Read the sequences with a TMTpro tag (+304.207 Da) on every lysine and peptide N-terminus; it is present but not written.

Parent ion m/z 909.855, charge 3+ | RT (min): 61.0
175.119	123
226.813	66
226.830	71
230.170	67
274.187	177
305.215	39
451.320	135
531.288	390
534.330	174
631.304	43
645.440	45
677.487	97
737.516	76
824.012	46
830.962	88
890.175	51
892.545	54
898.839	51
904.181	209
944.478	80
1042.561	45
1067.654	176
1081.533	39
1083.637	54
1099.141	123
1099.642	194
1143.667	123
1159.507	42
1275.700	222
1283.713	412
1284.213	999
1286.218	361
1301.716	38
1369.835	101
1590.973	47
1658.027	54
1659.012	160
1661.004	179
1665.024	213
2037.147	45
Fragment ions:
175.119: y1
274.187: y2
531.288: y4
944.478: y8
1081.533: y9
830.962: y11^2
645.440: b3
1067.654: b7
534.330: b7^2
824.012: b9^2
892.545: b10^2
1099.141: b14^2
904.181: prec-NH3^3
305.215: tag ion
1099.642: b14^2 isotope
ID: ALRPLPDKFHGLQDQEVR
Certainty: probable, 90%
Modifications: only the fixed ones
Theoretical neutral mass: 2726.5477 Da
Matched intensity: 34%
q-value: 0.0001
Neutral mass: 2726.543 Da
Order not shown by the fragments: A1-R3, P4-D7, K8-F9, G11-D14, Q15-E16

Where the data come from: Digested with trypsin. The instrument in this experiment was Orbitrap Fusion Lumos.